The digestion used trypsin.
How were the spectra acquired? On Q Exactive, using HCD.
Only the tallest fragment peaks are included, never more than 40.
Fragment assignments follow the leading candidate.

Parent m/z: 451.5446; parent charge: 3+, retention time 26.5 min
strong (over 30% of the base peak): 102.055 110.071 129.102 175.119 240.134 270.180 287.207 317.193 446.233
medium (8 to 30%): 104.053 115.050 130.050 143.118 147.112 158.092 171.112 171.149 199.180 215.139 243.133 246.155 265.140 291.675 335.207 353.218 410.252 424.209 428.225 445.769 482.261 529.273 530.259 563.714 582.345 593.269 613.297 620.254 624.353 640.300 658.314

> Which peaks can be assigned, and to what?
446.233  y4
102.055  a1
175.119  y1
317.193  y3
240.134  b2-H2O
246.155  y2
529.273  y5-CH4SO
104.053  imm(M)
593.269  y5
428.225  y4-H2O
243.133  int. LE
215.139  int. LE-CO
353.218  b3-H2O
482.261  b4-H2O
658.314  y6-CH4SO
158.092  y1-NH3
613.297  b5-H2O

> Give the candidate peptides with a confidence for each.
EKLEMEM[+15.9949]EAAR
Certainty: 99%

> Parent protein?
Non-POU domain-containing octamer-binding protein (NONO, Q15233), residues 294 to 304.

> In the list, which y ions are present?
y1, y2, y3, y4 and y5.

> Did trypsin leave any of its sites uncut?
The count is 1, after K2.

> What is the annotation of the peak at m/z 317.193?
The m/z 317.193 peak is y3, meaning the last 3 residues (AAR), charge 1+.